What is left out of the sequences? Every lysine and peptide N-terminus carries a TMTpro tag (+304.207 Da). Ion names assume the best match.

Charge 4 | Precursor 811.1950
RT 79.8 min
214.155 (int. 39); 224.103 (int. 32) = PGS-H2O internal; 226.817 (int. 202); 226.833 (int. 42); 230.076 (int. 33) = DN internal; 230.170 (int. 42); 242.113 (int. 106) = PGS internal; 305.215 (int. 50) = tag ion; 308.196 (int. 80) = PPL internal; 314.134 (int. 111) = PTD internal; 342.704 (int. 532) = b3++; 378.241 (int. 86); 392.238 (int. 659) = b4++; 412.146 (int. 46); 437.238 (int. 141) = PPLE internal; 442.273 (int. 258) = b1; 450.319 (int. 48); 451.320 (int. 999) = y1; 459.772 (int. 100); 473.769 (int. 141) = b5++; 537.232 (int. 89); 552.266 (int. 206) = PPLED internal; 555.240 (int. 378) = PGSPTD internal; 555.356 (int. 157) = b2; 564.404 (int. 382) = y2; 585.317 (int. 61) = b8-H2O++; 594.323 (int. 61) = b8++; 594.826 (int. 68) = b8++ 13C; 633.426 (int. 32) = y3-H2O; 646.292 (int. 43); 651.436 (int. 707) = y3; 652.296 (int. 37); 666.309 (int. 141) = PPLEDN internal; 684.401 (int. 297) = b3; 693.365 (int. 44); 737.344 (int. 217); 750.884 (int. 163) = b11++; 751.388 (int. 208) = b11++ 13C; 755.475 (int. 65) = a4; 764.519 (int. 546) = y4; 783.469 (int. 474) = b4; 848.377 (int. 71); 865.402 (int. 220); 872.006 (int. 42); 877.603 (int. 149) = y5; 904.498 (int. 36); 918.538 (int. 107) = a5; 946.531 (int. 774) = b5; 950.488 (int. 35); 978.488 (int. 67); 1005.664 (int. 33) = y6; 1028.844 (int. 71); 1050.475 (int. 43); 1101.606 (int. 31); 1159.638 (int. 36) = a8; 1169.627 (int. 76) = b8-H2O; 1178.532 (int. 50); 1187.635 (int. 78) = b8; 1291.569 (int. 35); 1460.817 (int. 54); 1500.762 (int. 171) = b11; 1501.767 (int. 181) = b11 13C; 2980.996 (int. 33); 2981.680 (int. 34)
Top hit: HIEVYPGSPTDPPLEDNAQILSIK - almost certain
Share of listed intensity explained: 82%
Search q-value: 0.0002
Order not shown by the fragments: P6-S8, P9-D11, P12-A18

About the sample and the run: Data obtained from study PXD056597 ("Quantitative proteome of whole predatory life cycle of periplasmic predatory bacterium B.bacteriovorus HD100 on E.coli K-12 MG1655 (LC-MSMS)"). Taxonomy: Bdellovibrio bacteriovorus HD100. Sample conditions: strain: HD100 and K-12 MG1655; material: cell pellet; genotype: wild type; medium: Ca/HEPES buffer. The proteins had been digested by trypsin. Analysis was carried out on Orbitrap Fusion Lumos.